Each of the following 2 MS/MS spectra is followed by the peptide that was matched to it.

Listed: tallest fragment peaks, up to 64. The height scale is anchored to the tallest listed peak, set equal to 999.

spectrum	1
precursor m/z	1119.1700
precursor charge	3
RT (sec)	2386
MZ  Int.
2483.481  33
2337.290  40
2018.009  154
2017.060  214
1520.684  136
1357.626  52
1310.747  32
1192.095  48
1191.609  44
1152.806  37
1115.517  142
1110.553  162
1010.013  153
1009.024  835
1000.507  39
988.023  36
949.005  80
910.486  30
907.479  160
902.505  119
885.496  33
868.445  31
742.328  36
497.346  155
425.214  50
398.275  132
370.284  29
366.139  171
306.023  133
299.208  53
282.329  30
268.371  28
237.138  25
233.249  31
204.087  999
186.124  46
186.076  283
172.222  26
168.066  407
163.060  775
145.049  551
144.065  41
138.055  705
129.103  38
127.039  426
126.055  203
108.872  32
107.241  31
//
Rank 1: GKIVVYNQPYIN(HexNAc2Hex7)YSR via the M+1 peak (confidence 0.90)
Mods: an N-glycan of composition HexNAc2Hex7 on N12
Elemental formula: C142H224N24O68
Organism: Homo sapiens
Neutral mass: 3354.488 Da (M+1 peak)
Order not shown by the fragments: G1-K2, Y6-Q8, P9-N12, Y13-R15
Annotated peaks:
- 425.214: y3
- 186.124: b2
- 299.208: b3
- 398.275: b4
- 497.346: b5
- 902.505: b8
- 885.496: b8-NH3
- 370.284: a4
- 138.055: HexNAc fragment
- 144.065: HexNAc fragment
- 168.066: HexNAc-2H2O
- 186.076: HexNAc-H2O
- 204.087: HexNAc
- 366.139: HexHexNAc
- 907.479: Y0 2+
- 1009.024: Y1 2+
- 1110.553: Y2 2+
- 1191.609: Y3 2+
- 2017.060: Y1

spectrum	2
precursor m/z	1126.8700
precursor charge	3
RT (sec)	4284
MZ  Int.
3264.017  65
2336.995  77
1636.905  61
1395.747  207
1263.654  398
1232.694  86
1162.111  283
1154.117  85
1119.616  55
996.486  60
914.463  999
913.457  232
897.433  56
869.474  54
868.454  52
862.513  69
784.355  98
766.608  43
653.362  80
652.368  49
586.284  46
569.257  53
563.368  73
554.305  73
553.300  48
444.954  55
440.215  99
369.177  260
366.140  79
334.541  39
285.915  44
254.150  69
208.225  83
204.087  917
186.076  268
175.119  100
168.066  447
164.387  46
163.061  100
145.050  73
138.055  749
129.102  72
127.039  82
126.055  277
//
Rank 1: TGEAN(HexNAc2Hex4)LTQIYLQEALDFIKR via the M+1 peak (confidence 0.90)
Mods: an N-glycan of composition HexNAc2Hex4 on N5
Elemental formula: C144H233N29O63
Organism: Homo sapiens
Neutral mass: 3377.588 Da (M+1 peak)
Order not shown by the fragments: T1-L6, Q8-I9, Q12-E13, A14-D16, F17-K19
Annotated peaks:
- 175.119: y1
- 563.368: y4
- 862.513: y7
- 1119.616: y9
- 1232.694: y10
- 1395.747: y11
- 1636.905: y13
- 869.474: y14 2+
- 586.284: b6
- 569.257: b6-NH3
- 138.055: HexNAc fragment
- 168.066: HexNAc-2H2O
- 186.076: HexNAc-H2O
- 204.087: HexNAc
- 366.140: HexHexNAc
- 1162.111: Y0 2+
- 1263.654: Y1 2+

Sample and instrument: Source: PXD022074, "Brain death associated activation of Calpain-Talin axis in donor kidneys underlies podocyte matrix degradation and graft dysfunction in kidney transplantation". This one is from Homo sapiens. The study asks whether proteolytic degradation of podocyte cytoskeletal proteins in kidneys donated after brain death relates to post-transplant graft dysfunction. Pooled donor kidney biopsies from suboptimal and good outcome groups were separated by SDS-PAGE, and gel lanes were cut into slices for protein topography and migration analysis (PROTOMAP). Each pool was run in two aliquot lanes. Enzyme used for proteolysis: trypsin. Spectra were acquired on Q Exactive HF.